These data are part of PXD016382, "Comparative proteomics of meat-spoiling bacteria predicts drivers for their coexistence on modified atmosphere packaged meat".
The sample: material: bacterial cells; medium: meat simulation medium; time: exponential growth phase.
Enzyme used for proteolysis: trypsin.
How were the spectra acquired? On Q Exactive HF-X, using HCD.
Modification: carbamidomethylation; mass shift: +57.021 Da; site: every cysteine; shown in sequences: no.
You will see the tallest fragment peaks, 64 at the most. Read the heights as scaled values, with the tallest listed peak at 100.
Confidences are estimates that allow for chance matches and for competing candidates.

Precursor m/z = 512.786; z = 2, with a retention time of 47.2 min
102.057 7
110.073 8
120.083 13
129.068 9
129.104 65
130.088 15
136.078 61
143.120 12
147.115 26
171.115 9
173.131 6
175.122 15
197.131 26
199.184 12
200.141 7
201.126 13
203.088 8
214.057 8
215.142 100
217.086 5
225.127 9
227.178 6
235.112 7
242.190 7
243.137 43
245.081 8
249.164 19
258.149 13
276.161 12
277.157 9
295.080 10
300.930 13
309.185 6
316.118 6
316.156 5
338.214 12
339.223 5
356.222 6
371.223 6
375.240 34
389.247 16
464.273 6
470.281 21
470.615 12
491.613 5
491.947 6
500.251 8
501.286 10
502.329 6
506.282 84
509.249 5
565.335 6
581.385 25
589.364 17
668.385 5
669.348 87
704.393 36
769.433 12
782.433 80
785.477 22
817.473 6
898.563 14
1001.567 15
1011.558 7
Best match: EILYMTVR (confidence 0.99)
Chemical formula: C46H77N11O13S
Theoretical neutral mass: 1023.5423 Da
Intensity explained: 52%
Source protein: MurR/RpiR family transcriptional regulator (BTBSAS_20054, A0A1D2K6E9)
Protein's organism: Brochothrix thermosphacta
Order taken from the database: E1-I2, T6-V7
Assignments:
- 215.142: a2
- 669.348: y5
- 506.282: y4
- 782.433: y6
- 136.078: immonium Y
- 243.137: b2
- 375.240: y3
- 249.164: internal-LY-CO
- 175.122: y1
- 201.126: internal-TV
- 338.214: b3-H2O
- 199.184: internal-IL-CO
- 225.127: b2-H2O
- 277.157: internal-LY
- 102.057: a1
- 173.131: internal-TV-CO
- 356.222: b3
- 227.178: internal-IL
- 509.249: internal-LYMT
Likely also present: M(+15.99)M(+15.99)IKPSIDSLLEK/3 at m/z 512.95, with y1 147.115, y2 276.161, b2 295.080, y3 389.247, y4 502.329, y5 589.364, y6 704.393, y7 817.473, y9 1001.567